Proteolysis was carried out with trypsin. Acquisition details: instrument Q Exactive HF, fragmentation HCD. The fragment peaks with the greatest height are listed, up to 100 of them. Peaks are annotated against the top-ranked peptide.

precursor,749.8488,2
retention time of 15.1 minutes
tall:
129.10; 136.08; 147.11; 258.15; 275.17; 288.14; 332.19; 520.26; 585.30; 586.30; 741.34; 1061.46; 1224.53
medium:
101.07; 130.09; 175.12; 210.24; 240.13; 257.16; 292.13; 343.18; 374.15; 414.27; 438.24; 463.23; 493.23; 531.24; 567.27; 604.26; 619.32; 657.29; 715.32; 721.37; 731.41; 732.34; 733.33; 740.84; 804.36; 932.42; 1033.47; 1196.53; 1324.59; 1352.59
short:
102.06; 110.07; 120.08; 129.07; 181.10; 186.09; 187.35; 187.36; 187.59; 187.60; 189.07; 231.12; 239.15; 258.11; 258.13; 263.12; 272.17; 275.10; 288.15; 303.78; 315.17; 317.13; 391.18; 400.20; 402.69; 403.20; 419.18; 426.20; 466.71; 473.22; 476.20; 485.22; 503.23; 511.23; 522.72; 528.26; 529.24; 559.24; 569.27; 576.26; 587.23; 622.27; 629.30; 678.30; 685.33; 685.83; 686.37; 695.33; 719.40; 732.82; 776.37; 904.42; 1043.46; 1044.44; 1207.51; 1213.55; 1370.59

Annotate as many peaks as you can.
y1 147.11; y2 275.17; y3 438.24; y4 567.27; y5 695.33; y9 1213.55; y10²⁺ 685.33; b4 529.24; b5 657.29; b6 804.36; b6²⁺ 402.69; b7 932.42; b7²⁺ 466.71; b8 1061.46; b8²⁺ 531.24; b9 1224.53; b10 1352.59; y1-H2O 129.10; y1-NH3 130.09; y2-H2O 257.16; y2-NH3 258.15; y5-NH3 678.30; y9-NH3 1196.53; b4-H2O 511.23; b8-H2O 1043.46; b8-NH3 1044.44; b8-NH3²⁺ 522.72; b9-NH3 1207.51; b9-NH3²⁺ 604.26; a1 102.06; a5 629.30; a6 776.37; a7 904.42; a8 1033.47; a10 1324.59; p-H2O²⁺ 740.84; p-NH3²⁺ 741.34; imm Q 101.07; imm F 120.08; imm Y 136.08

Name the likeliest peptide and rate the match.
ERENQFQEYQK
Certainty: 0.99
Lower-ranked matches: none found